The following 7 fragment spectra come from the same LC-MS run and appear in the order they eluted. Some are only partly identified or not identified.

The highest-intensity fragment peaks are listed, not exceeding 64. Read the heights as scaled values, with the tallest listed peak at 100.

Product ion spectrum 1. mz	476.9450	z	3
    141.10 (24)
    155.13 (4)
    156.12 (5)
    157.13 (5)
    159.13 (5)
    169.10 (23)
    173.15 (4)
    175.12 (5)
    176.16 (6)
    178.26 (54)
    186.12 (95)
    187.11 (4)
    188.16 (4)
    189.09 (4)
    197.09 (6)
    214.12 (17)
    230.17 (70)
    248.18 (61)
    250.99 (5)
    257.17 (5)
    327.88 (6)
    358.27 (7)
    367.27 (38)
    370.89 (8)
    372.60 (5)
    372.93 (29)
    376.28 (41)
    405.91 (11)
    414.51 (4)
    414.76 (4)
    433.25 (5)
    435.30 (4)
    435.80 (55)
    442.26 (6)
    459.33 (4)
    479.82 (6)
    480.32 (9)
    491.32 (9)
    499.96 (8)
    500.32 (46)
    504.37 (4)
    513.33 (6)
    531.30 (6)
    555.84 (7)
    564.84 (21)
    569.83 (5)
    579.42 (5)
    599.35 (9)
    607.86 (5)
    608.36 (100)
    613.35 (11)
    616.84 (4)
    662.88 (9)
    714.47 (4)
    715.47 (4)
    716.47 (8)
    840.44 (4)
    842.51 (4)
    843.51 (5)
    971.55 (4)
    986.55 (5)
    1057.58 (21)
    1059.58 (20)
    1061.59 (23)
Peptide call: not identified

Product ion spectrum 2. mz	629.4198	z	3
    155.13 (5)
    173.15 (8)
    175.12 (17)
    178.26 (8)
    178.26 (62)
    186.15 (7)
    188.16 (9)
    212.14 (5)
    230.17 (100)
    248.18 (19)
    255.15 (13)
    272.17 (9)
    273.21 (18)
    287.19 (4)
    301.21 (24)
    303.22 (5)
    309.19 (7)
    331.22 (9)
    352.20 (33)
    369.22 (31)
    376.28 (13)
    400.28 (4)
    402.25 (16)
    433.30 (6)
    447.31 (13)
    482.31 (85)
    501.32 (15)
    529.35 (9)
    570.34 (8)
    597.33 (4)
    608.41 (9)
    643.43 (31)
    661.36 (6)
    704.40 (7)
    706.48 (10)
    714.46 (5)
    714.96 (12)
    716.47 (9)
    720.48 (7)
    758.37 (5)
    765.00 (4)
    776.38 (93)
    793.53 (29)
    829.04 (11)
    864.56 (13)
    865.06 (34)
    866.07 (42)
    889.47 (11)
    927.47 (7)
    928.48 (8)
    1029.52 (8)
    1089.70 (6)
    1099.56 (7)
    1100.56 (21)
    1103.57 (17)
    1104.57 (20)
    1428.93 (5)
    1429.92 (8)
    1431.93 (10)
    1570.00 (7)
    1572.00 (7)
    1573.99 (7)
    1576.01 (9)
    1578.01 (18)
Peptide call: [TMT6plex]-APMK[TMT6plex]K[TMT6plex]PVAK[TMT6plex]
Confidence: 65%
Marked peaks: [(230.17, "tag ion"), (273.21, "a1"), (301.21, "b1"), (376.28, "y1"), (447.31, "y2"), (529.35, "y3-NH3"), (643.43, "y4"), (720.48, "b7^2+"), (793.53, "y8^2+")]
Probably co-isolated: [TMT6plex]-TAVC[Carbamidomethyl]DIPPR, charge 2, m/z 629.35; its peaks: y1 175.12, y2 272.17, y3 369.22, b2 402.25, y4 482.31, b3 501.32, y5 597.33, b4 661.36, b5 776.38, b6 889.47, y8 927.47

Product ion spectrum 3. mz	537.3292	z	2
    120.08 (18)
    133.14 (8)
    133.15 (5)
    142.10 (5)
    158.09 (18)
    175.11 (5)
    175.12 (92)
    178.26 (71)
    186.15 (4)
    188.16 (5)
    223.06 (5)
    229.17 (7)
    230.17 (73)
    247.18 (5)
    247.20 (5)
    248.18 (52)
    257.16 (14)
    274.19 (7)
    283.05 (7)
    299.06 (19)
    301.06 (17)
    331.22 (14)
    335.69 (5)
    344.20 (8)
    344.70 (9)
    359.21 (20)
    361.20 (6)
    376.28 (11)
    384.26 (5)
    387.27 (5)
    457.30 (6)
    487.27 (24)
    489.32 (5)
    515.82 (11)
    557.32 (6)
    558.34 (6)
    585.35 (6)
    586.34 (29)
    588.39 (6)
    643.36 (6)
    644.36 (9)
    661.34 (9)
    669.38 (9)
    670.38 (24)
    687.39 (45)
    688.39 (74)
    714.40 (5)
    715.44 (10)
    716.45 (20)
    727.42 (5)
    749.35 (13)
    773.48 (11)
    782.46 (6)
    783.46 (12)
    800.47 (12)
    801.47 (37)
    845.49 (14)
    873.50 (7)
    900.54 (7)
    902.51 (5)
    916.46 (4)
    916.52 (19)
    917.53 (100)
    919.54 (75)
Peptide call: [TMT6plex]-EQVTIVR
Confidence: 85%
Marked peaks: [(158.09, "y1-NH3"), (175.12, "y1"), (230.17, "tag ion"), (257.16, "y2-NH3"), (274.19, "y2"), (331.22, "a1"), (359.21, "b1"), (387.27, "y3"), (487.27, "b2"), (558.34, "a3"), (586.34, "b3"), (669.38, "b4-H2O"), (687.39, "b4"), (715.44, "y6"), (782.46, "b5-H2O"), (800.47, "b5")]

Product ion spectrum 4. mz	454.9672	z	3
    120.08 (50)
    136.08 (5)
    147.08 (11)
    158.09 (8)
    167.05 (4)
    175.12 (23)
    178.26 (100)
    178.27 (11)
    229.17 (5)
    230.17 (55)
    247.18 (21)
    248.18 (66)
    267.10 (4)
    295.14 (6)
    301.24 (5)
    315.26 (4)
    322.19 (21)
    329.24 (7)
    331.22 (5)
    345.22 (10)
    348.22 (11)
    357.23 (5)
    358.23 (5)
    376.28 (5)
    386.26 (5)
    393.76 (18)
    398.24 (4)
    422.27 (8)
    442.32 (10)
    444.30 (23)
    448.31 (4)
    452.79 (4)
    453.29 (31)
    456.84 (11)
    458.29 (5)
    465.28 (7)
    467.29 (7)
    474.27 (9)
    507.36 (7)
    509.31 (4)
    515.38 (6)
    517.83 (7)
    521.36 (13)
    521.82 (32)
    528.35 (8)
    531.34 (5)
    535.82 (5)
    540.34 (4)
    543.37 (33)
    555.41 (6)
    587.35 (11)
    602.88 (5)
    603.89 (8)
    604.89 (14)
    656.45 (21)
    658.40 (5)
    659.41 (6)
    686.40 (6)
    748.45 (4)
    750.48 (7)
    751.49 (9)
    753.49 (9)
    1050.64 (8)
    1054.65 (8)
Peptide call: [TMT6plex]-VLIK[TMT6plex]EFR
Confidence: 85%
Marked peaks: [(120.08, "imm(F)"), (158.09, "y1-NH3"), (175.12, "y1"), (230.17, "tag ion"), (301.24, "a1"), (322.19, "y2"), (329.24, "b1"), (442.32, "b2"), (456.84, "b4^2+"), (509.31, "y6-NH3^2+"), (517.83, "y6^2+"), (521.36, "b5^2+"), (555.41, "b3")]

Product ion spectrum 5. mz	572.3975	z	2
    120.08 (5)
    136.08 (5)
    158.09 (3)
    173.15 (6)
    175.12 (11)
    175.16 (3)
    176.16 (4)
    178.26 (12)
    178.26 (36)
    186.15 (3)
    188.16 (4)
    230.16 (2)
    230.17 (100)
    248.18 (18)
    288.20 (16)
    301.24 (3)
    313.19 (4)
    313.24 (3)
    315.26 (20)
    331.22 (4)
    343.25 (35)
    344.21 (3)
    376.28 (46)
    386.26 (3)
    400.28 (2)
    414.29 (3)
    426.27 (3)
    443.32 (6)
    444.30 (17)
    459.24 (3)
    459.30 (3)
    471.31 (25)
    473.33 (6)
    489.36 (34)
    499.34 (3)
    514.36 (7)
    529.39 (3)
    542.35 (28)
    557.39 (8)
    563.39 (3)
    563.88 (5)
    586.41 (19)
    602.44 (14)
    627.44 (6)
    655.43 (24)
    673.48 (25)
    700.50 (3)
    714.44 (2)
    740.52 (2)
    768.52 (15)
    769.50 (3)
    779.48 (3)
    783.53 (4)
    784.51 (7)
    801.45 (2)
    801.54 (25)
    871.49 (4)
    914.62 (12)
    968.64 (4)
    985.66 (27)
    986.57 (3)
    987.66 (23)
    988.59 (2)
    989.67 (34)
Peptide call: [TMT6plex]-LAAGLLK[TMT6plex]
Confidence: 30%
Runners-up: [TMT6plex]-IAAGLLK[TMT6plex] (confidence 5%)
Marked peaks (best match): [(230.17, "tag ion"), (313.19, "int. AAGL"), (315.26, "a1"), (343.25, "b1"), (376.28, "y1"), (414.29, "b2"), (489.36, "y2"), (514.36, "a4"), (542.35, "b4"), (563.39, "parent-H2O^2+"), (563.88, "parent-NH3^2+"), (602.44, "y3"), (627.44, "a5"), (655.43, "b5"), (740.52, "a6"), (768.52, "b6"), (784.51, "y6-NH3"), (801.54, "y6")]

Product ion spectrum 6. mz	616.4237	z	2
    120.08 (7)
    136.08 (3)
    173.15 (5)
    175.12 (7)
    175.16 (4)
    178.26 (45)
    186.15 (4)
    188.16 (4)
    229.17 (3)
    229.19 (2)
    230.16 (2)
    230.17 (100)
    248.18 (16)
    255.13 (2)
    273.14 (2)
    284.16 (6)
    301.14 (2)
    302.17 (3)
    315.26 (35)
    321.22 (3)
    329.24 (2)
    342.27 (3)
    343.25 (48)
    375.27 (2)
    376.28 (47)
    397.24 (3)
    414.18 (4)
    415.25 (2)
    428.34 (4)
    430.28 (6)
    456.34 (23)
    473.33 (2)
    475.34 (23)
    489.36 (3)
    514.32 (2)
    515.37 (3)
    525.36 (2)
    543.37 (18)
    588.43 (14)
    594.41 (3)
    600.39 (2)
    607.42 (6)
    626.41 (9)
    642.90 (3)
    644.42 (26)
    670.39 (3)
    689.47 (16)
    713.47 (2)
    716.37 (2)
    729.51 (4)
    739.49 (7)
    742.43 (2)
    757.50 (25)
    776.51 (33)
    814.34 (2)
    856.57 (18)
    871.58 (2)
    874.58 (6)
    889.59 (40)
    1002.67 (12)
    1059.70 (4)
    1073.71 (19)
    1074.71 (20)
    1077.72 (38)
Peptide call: [TMT6plex]-ILSTLVK[TMT6plex]
Confidence: 85%
Marked peaks: [(230.17, "tag ion"), (284.16, "int. LST-H2O"), (302.17, "int. LST"), (315.26, "a1"), (343.25, "b1"), (376.28, "y1"), (415.25, "int. LSTL"), (428.34, "a2"), (456.34, "b2"), (475.34, "y2"), (515.37, "a3"), (525.36, "b3-H2O"), (543.37, "b3"), (588.43, "y3"), (607.42, "parent-H2O^2+"), (626.41, "b4-H2O"), (644.42, "b4"), (689.47, "y4"), (729.51, "a5"), (739.49, "b5-H2O"), (757.50, "b5"), (776.51, "y5"), (856.57, "b6"), (871.58, "y6-H2O"), (889.59, "y6")]

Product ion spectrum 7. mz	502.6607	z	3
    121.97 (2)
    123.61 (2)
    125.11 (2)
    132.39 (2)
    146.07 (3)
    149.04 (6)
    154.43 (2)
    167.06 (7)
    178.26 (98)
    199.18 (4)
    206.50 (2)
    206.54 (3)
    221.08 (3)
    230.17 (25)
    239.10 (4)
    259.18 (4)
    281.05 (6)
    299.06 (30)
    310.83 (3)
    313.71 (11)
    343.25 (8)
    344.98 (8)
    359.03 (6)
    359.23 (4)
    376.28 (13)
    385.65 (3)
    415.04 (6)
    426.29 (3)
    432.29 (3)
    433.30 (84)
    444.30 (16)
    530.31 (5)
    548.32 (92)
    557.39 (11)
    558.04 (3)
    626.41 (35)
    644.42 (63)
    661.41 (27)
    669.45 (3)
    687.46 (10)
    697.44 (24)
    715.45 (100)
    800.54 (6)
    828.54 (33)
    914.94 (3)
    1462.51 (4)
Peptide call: unknown

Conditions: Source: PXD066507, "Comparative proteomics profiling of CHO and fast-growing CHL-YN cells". Organism: Cricetulus griseus. The sample: tmt channels: CHO-K1-IgG cells, CHL-YN-IgG cells, lung tissue (triplicates); fraction: 23. The protease used was trypsin. Note that the data were acquired on Orbitrap Fusion Lumos with HCD fragmentation.